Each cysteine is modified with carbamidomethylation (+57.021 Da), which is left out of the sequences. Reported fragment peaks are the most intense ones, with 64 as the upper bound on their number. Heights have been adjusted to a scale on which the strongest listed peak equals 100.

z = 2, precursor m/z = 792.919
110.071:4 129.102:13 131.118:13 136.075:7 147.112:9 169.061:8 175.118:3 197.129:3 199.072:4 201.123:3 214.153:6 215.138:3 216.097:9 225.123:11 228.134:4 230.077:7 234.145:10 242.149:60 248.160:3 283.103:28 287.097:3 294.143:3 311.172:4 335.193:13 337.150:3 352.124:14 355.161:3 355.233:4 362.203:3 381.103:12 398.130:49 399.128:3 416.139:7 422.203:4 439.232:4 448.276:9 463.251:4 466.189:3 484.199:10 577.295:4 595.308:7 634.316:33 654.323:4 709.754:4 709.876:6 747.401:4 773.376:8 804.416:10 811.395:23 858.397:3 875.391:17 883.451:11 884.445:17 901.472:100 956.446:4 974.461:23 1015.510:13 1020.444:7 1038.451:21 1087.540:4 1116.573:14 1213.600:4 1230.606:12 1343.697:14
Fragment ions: 147.112 is y1 | 248.160 is y2 | 362.203 is y3 | 463.251 is y4 | 577.295 is y5 | 634.316 is y6 | 747.401 is y7 | 804.416 is y8 | 901.472 is y9 | 1015.510 is y10 | 1116.573 is y11 | 1230.606 is y12 | 1343.697 is y13 | 242.149 is b2 | 355.233 is b3 | 129.102 is y1-H2O | 884.445 is y9-NH3 | 225.123 is b2-NH3 | 214.153 is a2 | 216.097 is int(NT) | 228.134 is int(IN) | 439.232 is int(PGIGN)
Matches:
* LQINTNPGIGNTNTK (high, 99%)
Modified residues: none
Molecular formula: C66H113N21O24
Monoisotopic mass: 1583.8267 Da
Matched intensity: 48%
Cleavages seen: 13 of 14
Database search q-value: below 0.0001
Protein match: inositol-polyphosphate 5-phosphatase (MEDL_15374, A0A8S3QWF1)
Taxon: Mytilus edulis

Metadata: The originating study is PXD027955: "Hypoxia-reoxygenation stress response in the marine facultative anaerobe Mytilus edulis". The sample material stems from Mytilus edulis. The digesting enzyme was trypsin. Mass spectrometer used: Q Exactive.